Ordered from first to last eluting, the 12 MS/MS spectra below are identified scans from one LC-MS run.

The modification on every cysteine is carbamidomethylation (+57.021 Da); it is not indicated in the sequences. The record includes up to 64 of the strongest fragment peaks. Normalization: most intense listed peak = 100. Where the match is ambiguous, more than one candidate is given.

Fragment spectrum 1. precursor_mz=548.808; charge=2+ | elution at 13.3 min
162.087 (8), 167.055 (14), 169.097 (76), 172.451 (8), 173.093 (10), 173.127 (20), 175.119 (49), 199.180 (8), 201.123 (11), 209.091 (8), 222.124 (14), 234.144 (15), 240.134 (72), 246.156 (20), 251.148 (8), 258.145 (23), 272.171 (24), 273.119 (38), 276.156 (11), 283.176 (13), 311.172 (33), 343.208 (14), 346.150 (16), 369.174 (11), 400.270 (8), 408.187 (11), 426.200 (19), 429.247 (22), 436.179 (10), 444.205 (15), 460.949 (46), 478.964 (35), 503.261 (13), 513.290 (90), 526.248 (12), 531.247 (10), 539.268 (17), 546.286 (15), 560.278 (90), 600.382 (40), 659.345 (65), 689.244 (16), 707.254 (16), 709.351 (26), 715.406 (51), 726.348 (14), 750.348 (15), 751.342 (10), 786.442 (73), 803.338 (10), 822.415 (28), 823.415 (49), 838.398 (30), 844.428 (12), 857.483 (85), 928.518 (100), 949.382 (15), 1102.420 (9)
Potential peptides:
1) APAAADSIKPR, 0.99
Peak assignments:
162.087 8 none
167.055 14 none
169.097 76 b2+
172.451 8 none
173.093 10 none
173.127 20 internal-SI-CO
175.119 49 y1+
199.180 8 none
201.123 11 internal-SI
209.091 8 none
222.124 14 b3-H2O+
234.144 15 none
240.134 72 b3+
246.156 20 none
251.148 8 none
258.145 23 none
272.171 24 y2+
273.119 38 none
276.156 11 none
283.176 13 a4+
311.172 33 b4+
343.208 14 none
346.150 16 none
369.174 11 none
400.270 8 y3+
408.187 11 none
426.200 19 internal-PAAAD
429.247 22 y8++
436.179 10 none
444.205 15 none
460.949 46 none
478.964 35 none
503.261 13 none
513.290 90 y10++
526.248 12 none
531.247 10 none
539.268 17 none
546.286 15 none
560.278 90 none
600.382 40 y5+
659.345 65 none
689.244 16 none
707.254 16 none
709.351 26 none
715.406 51 y6+
726.348 14 none
750.348 15 none
751.342 10 none
786.442 73 y7+
803.338 10 none
822.415 28 none
823.415 49 none
838.398 30 none
844.428 12 none
857.483 85 y8+
928.518 100 y9+
949.382 15 none
1102.420 9 none

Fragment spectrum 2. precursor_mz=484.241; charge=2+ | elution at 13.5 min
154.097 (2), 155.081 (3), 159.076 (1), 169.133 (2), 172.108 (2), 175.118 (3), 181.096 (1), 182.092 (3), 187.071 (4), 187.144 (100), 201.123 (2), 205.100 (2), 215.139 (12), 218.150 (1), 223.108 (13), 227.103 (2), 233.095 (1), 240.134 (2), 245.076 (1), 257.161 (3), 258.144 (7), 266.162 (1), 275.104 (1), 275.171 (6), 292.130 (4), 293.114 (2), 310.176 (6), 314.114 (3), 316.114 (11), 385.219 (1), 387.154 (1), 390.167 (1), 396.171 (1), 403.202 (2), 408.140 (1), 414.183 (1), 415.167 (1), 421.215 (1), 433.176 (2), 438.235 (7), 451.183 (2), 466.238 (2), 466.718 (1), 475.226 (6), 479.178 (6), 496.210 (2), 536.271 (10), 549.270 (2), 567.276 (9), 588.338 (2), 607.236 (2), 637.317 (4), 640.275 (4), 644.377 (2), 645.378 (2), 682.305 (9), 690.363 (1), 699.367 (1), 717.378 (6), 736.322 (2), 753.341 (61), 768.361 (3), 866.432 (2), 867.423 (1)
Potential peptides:
1) TIADEYQK, 0.99
Peak assignments:
154.097 2 none
155.081 3 none
159.076 1 internal-AD-CO
169.133 2 none
172.108 2 none
175.118 3 none
181.096 1 none
182.092 3 none
187.071 4 internal-AD
187.144 100 a2+
201.123 2 none
205.100 2 none
215.139 12 b2+
218.150 1 none
223.108 13 none
227.103 2 none
233.095 1 none
240.134 2 none
245.076 1 internal-DE
257.161 3 y2-H2O+
258.144 7 y2-NH3+
266.162 1 none
275.104 1 internal-EY-H2O
275.171 6 y2+
292.130 4 internal-YQ
293.114 2 internal-EY
310.176 6 none
314.114 3 none
316.114 11 internal-ADE
385.219 1 none
387.154 1 none
390.167 1 none
396.171 1 none
403.202 2 none
408.140 1 internal-DEY
414.183 1 none
415.167 1 none
421.215 1 none
433.176 2 none
438.235 7 y3+
451.183 2 none
466.238 2 none
466.718 1 none
475.226 6 none
479.178 6 internal-ADEY
496.210 2 none
536.271 10 none
549.270 2 y4-H2O+
567.276 9 y4+
588.338 2 none
607.236 2 none
637.317 4 none
640.275 4 none
644.377 2 none
645.378 2 none
682.305 9 y5+
690.363 1 none
699.367 1 none
717.378 6 none
736.322 2 none
753.341 61 y6+
768.361 3 none
866.432 2 y7+
867.423 1 none

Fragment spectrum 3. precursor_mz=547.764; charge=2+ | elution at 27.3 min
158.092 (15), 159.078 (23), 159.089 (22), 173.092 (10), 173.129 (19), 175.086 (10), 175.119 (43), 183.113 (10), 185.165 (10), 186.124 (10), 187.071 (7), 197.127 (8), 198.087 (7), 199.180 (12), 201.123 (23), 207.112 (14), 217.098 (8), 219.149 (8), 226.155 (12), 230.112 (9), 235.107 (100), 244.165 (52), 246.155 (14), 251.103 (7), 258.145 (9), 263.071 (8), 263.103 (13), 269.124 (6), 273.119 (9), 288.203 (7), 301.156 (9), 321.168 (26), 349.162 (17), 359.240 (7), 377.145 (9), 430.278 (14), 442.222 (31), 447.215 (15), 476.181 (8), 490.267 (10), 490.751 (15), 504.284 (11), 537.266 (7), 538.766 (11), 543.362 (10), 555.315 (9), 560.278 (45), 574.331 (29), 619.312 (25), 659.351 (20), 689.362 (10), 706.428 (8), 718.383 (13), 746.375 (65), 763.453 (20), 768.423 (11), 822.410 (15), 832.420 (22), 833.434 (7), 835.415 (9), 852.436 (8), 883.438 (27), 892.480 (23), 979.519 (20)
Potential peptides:
1) DFNVDM[Oxidation]IPK, 0.99
Peak assignments:
158.092 15 none
159.078 23 none
159.089 22 none
173.092 10 none
173.129 19 none
175.086 10 none
175.119 43 none
183.113 10 none
185.165 10 none
186.124 10 none
187.071 7 none
197.127 8 none
198.087 7 none
199.180 12 none
201.123 23 none
207.112 14 none
217.098 8 none
219.149 8 none
226.155 12 y2-H2O+
230.112 9 none
235.107 100 a2+
244.165 52 y2+
246.155 14 none
251.103 7 none
258.145 9 none
263.071 8 none
263.103 13 b2+
269.124 6 none
273.119 9 none
288.203 7 none
301.156 9 y5-H2O++
321.168 26 none
349.162 17 none
359.240 7 none
377.145 9 b3+
430.278 14 none
442.222 31 none
447.215 15 none
476.181 8 internal-NVDM[Oxidation]
490.267 10 none
490.751 15 none
504.284 11 y4+
537.266 7 none
538.766 11 none
543.362 10 none
555.315 9 y5-CH4SO+
560.278 45 none
574.331 29 none
619.312 25 y5+
659.351 20 none
689.362 10 none
706.428 8 none
718.383 13 y6+
746.375 65 none
763.453 20 none
768.423 11 y7-CH4SO+
822.410 15 none
832.420 22 y7+
833.434 7 none
835.415 9 none
852.436 8 none
883.438 27 none
892.480 23 none
979.519 20 none
Further peaks fit a co-eluting peptide: LSEGYLALAR, 2+, precursor 546.81. Ions: y1+ (175.119); b2+ (201.123); y2+ (246.155); y3+ (359.240); y4+ (430.278); y5+ (543.362); y6+ (706.428); y9+ (979.519)

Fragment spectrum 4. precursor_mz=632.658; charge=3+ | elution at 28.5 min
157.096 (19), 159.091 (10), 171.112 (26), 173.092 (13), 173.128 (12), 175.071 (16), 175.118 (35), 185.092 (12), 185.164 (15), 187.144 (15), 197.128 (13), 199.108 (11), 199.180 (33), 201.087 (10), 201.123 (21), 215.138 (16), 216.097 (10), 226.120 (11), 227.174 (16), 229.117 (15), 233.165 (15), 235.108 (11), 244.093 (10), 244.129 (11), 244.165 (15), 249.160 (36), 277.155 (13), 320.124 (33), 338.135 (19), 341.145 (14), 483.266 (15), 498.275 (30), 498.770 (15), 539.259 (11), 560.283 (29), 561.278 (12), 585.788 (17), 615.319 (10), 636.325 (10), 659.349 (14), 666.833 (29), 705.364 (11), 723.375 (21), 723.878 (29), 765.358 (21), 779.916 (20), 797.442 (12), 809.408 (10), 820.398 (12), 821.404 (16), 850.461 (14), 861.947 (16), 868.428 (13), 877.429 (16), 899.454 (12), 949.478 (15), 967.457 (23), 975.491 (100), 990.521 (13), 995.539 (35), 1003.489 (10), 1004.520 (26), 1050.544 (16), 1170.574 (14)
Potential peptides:
1) SSYLINDKPLSCETLR, 0.90
Peak assignments:
157.096 19 none
159.091 10 none
171.112 26 none
173.092 13 none
173.128 12 none
175.071 16 b2+
175.118 35 y1+
185.092 12 none
185.164 15 none
187.144 15 none
197.128 13 none
199.108 11 none
199.180 33 none
201.087 10 none
201.123 21 none
215.138 16 none
216.097 10 none
226.120 11 none
227.174 16 none
229.117 15 none
233.165 15 none
235.108 11 none
244.093 10 none
244.129 11 none
244.165 15 none
249.160 36 none
277.155 13 none
320.124 33 b3-H2O+
338.135 19 b3+
341.145 14 none
483.266 15 none
498.275 30 none
498.770 15 none
539.259 11 none
560.283 29 none
561.278 12 none
585.788 17 none
615.319 10 none
636.325 10 none
659.349 14 none
666.833 29 y11++
705.364 11 none
723.375 21 y12++
723.878 29 y12++ M+1
765.358 21 y6+
779.916 20 y13++
797.442 12 none
809.408 10 none
820.398 12 none
821.404 16 none
850.461 14 none
861.947 16 none
868.428 13 none
877.429 16 none
899.454 12 none
949.478 15 none
967.457 23 none
975.491 100 y8+
990.521 13 none
995.539 35 none
1003.489 10 none
1004.520 26 none
1050.544 16 none
1170.574 14 none

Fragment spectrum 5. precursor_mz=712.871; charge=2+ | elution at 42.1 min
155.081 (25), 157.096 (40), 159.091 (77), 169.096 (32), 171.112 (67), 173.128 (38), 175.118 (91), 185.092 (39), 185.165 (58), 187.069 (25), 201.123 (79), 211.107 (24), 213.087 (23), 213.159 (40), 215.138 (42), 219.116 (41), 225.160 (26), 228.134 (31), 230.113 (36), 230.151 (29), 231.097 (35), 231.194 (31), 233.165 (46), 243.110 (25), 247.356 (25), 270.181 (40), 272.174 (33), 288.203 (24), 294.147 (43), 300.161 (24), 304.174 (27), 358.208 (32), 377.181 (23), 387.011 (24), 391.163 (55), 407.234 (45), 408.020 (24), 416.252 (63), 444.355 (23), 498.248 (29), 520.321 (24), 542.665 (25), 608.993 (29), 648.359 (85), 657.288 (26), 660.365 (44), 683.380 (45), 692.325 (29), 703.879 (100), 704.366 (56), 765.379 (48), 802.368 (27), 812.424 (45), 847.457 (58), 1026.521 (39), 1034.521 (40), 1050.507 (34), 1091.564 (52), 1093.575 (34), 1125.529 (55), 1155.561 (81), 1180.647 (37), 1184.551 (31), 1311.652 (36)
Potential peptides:
1) LGVEDVEYLLM[Oxidation]K, 0.99
Peak assignments:
155.081 25 none
157.096 40 none
159.091 77 none
169.096 32 none
171.112 67 b2+
173.128 38 none
175.118 91 none
185.092 39 none
185.165 58 none
187.069 25 none
201.123 79 none
211.107 24 none
213.087 23 none
213.159 40 none
215.138 42 none
219.116 41 none
225.160 26 none
228.134 31 none
230.113 36 none
230.151 29 y2-CH4SO+
231.097 35 none
231.194 31 none
233.165 46 none
243.110 25 none
247.356 25 none
270.181 40 b3+
272.174 33 none
288.203 24 none
294.147 43 y2+
300.161 24 none
304.174 27 none
358.208 32 none
377.181 23 none
387.011 24 none
391.163 55 none
407.234 45 y3+
408.020 24 none
416.252 63 none
444.355 23 none
498.248 29 none
520.321 24 y4+
542.665 25 none
608.993 29 none
648.359 85 none
657.288 26 none
660.365 44 none
683.380 45 y5+
692.325 29 none
703.879 100 none
704.366 56 parent-NH3++
765.379 48 none
802.368 27 none
812.424 45 y6+
847.457 58 none
1026.521 39 y8+
1034.521 40 none
1050.507 34 none
1091.564 52 y9-CH4SO+
1093.575 34 none
1125.529 55 none
1155.561 81 y9+
1180.647 37 none
1184.551 31 none
1311.652 36 y11+

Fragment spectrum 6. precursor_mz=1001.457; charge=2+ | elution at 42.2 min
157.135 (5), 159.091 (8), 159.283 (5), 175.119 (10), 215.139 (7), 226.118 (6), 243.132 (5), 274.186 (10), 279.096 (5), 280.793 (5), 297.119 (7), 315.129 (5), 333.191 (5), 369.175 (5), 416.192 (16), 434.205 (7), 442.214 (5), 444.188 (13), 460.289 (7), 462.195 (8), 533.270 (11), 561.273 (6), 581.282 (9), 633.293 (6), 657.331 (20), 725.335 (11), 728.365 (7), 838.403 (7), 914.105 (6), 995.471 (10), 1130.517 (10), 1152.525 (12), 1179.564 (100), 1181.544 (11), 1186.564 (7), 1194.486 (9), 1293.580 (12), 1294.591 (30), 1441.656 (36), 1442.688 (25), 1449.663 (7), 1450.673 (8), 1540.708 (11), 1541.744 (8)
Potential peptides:
1) EAGGFVFDPSGSEFDLTAR, 0.90
Peak assignments:
157.135 5 none
159.091 8 none
159.283 5 none
175.119 10 y1+
215.139 7 internal-LT
226.118 6 none
243.132 5 none
274.186 10 none
279.096 5 none
280.793 5 none
297.119 7 b4-H2O+
315.129 5 b4+
333.191 5 none
369.175 5 none
416.192 16 none
434.205 7 a5+
442.214 5 none
444.188 13 b5-H2O+
460.289 7 y4+
462.195 8 b5+
533.270 11 a6+
561.273 6 b6+
581.282 9 y11-H2O++
633.293 6 none
657.331 20 none
725.335 11 none
728.365 7 none
838.403 7 none
914.105 6 none
995.471 10 y9+
1130.517 10 none
1152.525 12 none
1179.564 100 y11+
1181.544 11 none
1186.564 7 none
1194.486 9 none
1293.580 12 none
1294.591 30 y12+
1441.656 36 y13+
1442.688 25 none
1449.663 7 none
1450.673 8 none
1540.708 11 y14+
1541.744 8 none
Further peaks fit a co-eluting peptide: ALYFGGVYDTWAPGGGDVR, 2+, precursor 1000.98. Ions: y2+ (274.186); y7+ (657.331); y8+ (728.365); y11+ (1130.517); y12+ (1293.580)

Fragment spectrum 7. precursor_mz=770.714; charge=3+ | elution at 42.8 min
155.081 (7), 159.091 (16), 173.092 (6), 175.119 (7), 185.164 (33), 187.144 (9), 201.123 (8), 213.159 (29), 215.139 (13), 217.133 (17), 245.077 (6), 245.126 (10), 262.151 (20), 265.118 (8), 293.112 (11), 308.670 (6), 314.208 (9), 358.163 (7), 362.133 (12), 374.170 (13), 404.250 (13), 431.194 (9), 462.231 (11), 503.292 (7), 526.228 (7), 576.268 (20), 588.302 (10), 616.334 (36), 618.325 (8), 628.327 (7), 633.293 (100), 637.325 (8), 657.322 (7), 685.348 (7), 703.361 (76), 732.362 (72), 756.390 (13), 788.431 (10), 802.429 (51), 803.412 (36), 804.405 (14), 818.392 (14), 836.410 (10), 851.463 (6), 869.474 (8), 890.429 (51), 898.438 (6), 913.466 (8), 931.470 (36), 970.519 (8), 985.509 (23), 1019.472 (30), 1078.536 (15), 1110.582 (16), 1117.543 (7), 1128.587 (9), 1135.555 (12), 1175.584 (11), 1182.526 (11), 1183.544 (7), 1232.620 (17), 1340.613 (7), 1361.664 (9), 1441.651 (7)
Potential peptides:
1) LTYTLDEIEGPFEVSPDGTVK, 0.90
Peak assignments:
155.081 7 none
159.091 16 none
173.092 6 none
175.119 7 none
185.164 33 none
187.144 9 a2+
201.123 8 none
213.159 29 none
215.139 13 b2+
217.133 17 none
245.077 6 none
245.126 10 none
262.151 20 none
265.118 8 none
293.112 11 none
308.670 6 y6++
314.208 9 none
358.163 7 internal-LDE
362.133 12 none
374.170 13 internal-PFE
404.250 13 y4+
431.194 9 internal-EGPF
462.231 11 none
503.292 7 none
526.228 7 none
576.268 20 none
588.302 10 y11++
616.334 36 y6+
618.325 8 none
628.327 7 none
633.293 100 none
637.325 8 none
657.322 7 internal-PFEVSP
685.348 7 y7-H2O+
703.361 76 y7+
732.362 72 none
756.390 13 none
788.431 10 none
802.429 51 y8+
803.412 36 none
804.405 14 none
818.392 14 b7-H2O+
836.410 10 b7+
851.463 6 none
869.474 8 none
890.429 51 none
898.438 6 none
913.466 8 y9-H2O+
931.470 36 y9+
970.519 8 none
985.509 23 none
1019.472 30 none
1078.536 15 b9+
1110.582 16 none
1117.543 7 b10-H2O+
1128.587 9 none
1135.555 12 b10+
1175.584 11 y11+
1182.526 11 none
1183.544 7 none
1232.620 17 b11+
1340.613 7 none
1361.664 9 y13+
1441.651 7 none

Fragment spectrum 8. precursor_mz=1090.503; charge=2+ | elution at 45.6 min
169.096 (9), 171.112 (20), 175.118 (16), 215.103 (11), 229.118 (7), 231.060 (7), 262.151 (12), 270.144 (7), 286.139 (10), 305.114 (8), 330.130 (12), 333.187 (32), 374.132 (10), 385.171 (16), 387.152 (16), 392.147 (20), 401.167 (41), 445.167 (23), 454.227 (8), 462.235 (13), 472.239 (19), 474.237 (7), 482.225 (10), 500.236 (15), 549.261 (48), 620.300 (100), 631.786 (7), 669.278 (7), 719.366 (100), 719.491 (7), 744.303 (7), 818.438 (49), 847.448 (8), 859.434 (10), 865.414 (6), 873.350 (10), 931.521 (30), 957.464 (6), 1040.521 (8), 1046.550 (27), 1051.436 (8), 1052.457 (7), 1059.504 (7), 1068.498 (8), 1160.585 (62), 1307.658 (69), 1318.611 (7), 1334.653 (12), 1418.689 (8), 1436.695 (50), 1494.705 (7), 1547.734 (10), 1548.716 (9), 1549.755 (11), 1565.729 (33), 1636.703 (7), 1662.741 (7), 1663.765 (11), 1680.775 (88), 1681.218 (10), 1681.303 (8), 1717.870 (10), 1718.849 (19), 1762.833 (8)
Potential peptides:
1) GIDDVDEEFNDLVVASEASR, 0.99
Peak assignments:
169.096 9 none
171.112 20 b2+
175.118 16 y1+
215.103 11 internal-DV
229.118 7 internal-ID
231.060 7 internal-DD
262.151 12 y2+
270.144 7 none
286.139 10 b3+
305.114 8 none
330.130 12 internal-DDV
333.187 32 y3+
374.132 10 none
385.171 16 none
387.152 16 none
392.147 20 none
401.167 41 b4+
445.167 23 none
454.227 8 none
462.235 13 y4+
472.239 19 a5+
474.237 7 none
482.225 10 b5-H2O+
500.236 15 b5+
549.261 48 y5+
620.300 100 y6+
631.786 7 none
669.278 7 none
719.366 100 y7+
719.491 7 none
744.303 7 b7+
818.438 49 y8+
847.448 8 none
859.434 10 none
865.414 6 none
873.350 10 b8+
931.521 30 y9+
957.464 6 none
1040.521 8 none
1046.550 27 y10+
1051.436 8 none
1052.457 7 none
1059.504 7 none
1068.498 8 none
1160.585 62 y11+
1307.658 69 y12+
1318.611 7 none
1334.653 12 none
1418.689 8 y13-H2O+
1436.695 50 y13+
1494.705 7 none
1547.734 10 y14-H2O+
1548.716 9 y14-NH3+
1549.755 11 none
1565.729 33 y14+
1636.703 7 none
1662.741 7 y15-H2O+
1663.765 11 none
1680.775 88 y15+
1681.218 10 none
1681.303 8 none
1717.870 10 none
1718.849 19 none
1762.833 8 none

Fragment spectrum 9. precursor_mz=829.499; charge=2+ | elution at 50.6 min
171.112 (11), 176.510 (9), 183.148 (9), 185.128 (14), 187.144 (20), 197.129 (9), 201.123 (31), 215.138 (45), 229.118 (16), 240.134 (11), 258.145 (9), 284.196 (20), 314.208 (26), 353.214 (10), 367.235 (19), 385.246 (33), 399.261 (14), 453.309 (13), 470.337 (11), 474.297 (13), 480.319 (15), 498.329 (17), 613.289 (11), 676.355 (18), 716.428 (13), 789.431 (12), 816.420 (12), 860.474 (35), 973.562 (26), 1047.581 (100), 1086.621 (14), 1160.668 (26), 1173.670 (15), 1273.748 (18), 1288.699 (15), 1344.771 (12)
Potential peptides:
1) TLVAILPAYLNALTGK, 0.90
Peak assignments:
171.112 11 internal-VA
176.510 9 none
183.148 9 none
185.128 14 internal-AI
187.144 20 a2+
197.129 9 b2-H2O+
201.123 31 none
215.138 45 b2+
229.118 16 none
240.134 11 none
258.145 9 none
284.196 20 internal-LVA
314.208 26 b3+
353.214 10 none
367.235 19 b4-H2O+
385.246 33 b4+
399.261 14 none
453.309 13 none
470.337 11 none
474.297 13 none
480.319 15 b5-H2O+
498.329 17 b5+
613.289 11 none
676.355 18 none
716.428 13 y7+
789.431 12 none
816.420 12 none
860.474 35 none
973.562 26 none
1047.581 100 y10+
1086.621 14 none
1160.668 26 y11+
1173.670 15 none
1273.748 18 y12+
1288.699 15 none
1344.771 12 y13+
Further peaks fit a co-eluting peptide: VGTLDSLLALSDDLVK, 2+, precursor 829.97. Ions: b3+ (258.145); y7+ (789.431); y8+ (860.474); y11+ (1173.670); y12+ (1288.699)

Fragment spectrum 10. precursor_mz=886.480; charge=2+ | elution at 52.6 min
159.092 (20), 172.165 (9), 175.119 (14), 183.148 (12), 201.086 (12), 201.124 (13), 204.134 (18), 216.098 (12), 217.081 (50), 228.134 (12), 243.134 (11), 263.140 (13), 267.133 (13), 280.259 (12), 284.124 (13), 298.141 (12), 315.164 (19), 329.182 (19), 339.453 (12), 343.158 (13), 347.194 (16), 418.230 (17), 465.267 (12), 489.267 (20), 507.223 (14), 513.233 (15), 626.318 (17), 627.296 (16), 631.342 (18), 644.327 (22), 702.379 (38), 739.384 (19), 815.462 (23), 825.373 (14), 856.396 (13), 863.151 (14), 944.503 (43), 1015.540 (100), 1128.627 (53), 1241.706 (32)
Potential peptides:
1) SEVSQLIAELAAAAAAEK, 0.99
Peak assignments:
159.092 20 none
172.165 9 none
175.119 14 none
183.148 12 none
201.086 12 internal-AE
201.124 13 none
204.134 18 none
216.098 12 internal-SQ
217.081 50 b2+
228.134 12 none
243.134 11 internal-EL
263.140 13 none
267.133 13 none
280.259 12 none
284.124 13 none
298.141 12 b3-H2O+
315.164 19 internal-VSQ
329.182 19 y3-H2O+
339.453 12 none
343.158 13 none
347.194 16 y3+
418.230 17 y4+
465.267 12 none
489.267 20 y5+
507.223 14 none
513.233 15 b5-H2O+
626.318 17 b6-H2O+
627.296 16 b6-NH3+
631.342 18 y7+
644.327 22 b6+
702.379 38 y8+
739.384 19 none
815.462 23 y9+
825.373 14 none
856.396 13 none
863.151 14 none
944.503 43 y10+
1015.540 100 y11+
1128.627 53 y12+
1241.706 32 y13+

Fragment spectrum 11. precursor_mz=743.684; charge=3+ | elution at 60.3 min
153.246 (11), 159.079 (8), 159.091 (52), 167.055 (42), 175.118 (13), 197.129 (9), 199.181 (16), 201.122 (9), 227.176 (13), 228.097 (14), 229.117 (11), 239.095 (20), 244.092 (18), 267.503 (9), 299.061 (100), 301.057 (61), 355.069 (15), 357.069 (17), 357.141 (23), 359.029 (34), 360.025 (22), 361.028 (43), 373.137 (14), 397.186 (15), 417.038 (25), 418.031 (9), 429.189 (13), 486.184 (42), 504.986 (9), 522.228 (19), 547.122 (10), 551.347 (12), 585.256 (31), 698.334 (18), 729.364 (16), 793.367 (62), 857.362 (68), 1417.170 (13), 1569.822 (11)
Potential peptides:
1) [Acetyl]-ANEEVILLDFWPSM[Oxidation]FGM[Oxidation]R, 0.90
Peak assignments:
153.246 11 none
159.079 8 none
159.091 52 imm(W)
167.055 42 none
175.118 13 y1+
197.129 9 none
199.181 16 none
201.122 9 none
227.176 13 none
228.097 14 b2+
229.117 11 none
239.095 20 none
244.092 18 none
267.503 9 none
299.061 100 none
301.057 61 none
355.069 15 none
357.069 17 none
357.141 23 b3+
359.029 34 none
360.025 22 none
361.028 43 none
373.137 14 internal-NEE
397.186 15 y7-CH4SO++
417.038 25 none
418.031 9 none
429.189 13 y7++
486.184 42 b4+
504.986 9 none
522.228 19 y8++
547.122 10 none
551.347 12 none
585.256 31 b5+
698.334 18 b6+
729.364 16 none
793.367 62 y7-CH4SO+
857.362 68 y7+
1417.170 13 none
1569.822 11 none

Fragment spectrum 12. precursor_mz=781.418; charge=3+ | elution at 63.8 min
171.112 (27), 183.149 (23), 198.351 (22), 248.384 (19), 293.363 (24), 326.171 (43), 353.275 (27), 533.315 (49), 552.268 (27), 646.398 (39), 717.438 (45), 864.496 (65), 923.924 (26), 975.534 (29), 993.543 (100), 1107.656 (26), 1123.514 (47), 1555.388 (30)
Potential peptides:
1) LNENTPEPLDLLEFAICLLK, 0.90
Peak assignments:
171.112 27 none
183.149 23 none
198.351 22 none
248.384 19 none
293.363 24 none
326.171 43 internal-PLD
353.275 27 none
533.315 49 y4+
552.268 27 internal-PEPLD
646.398 39 y5+
717.438 45 y6+
864.496 65 y7+
923.924 26 none
975.534 29 y8-H2O+
993.543 100 y8+
1107.656 26 none
1123.514 47 b10+
1555.388 30 none

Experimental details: The material is from Nicotiana benthamiana. Recorded for this sample: material: leaf; treatment: biotin labelling; time: 30 min; extract: streptavidin enrichment of biotinylated proteins. Cleaved with trypsin. Spectra were recorded on Q Exactive using HCD fragmentation.